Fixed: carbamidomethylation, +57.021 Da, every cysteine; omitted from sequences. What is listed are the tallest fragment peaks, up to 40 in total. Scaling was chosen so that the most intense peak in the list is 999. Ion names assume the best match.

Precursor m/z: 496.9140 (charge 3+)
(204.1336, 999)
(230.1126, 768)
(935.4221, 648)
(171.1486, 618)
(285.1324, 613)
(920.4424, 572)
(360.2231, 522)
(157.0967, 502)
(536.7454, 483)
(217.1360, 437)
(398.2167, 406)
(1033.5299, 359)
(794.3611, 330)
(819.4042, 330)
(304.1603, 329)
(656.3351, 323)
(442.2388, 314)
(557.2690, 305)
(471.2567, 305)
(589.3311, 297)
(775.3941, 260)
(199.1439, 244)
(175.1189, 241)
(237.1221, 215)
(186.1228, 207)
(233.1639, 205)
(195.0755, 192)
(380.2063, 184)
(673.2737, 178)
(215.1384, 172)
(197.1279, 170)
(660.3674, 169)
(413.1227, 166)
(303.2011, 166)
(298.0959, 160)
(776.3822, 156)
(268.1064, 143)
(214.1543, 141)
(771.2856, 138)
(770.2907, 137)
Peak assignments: y2+ +GK = 204.1336, y3+ +V = 303.2011, y4+ +G = 360.2231, y6+ +TQ = 589.3311, y7+ +A = 660.3674, y8+ +D = 775.3941, y9+ +C = 935.4221, y10++ +H = 536.7454, b2+ +GV = 157.0967, y2-H2O+ = 186.1228, y5-NH3+ = 471.2567, int. LFH = 398.2167, int. HCD = 413.1227
Sequence: GVLFHCDATQGVGK
Est. probability: 99%
Elemental formula: C64H101N19O20S | Error: +0.7 ppm | Explained intensity: 39% | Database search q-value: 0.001 | Order not shown by the fragments: G1-V2, L3-F4, T9-Q10, G13-K14

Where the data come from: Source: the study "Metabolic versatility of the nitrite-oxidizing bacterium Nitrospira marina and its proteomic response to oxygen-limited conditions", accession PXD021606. Source organism: Nitrospira marina Nb-295. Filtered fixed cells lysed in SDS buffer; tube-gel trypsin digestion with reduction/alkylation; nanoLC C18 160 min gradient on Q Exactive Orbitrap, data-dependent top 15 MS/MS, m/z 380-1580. Recorded for this sample: strain: Nb-295; material: cells. The proteins underwent trypsin digestion. Instrument: Q Exactive.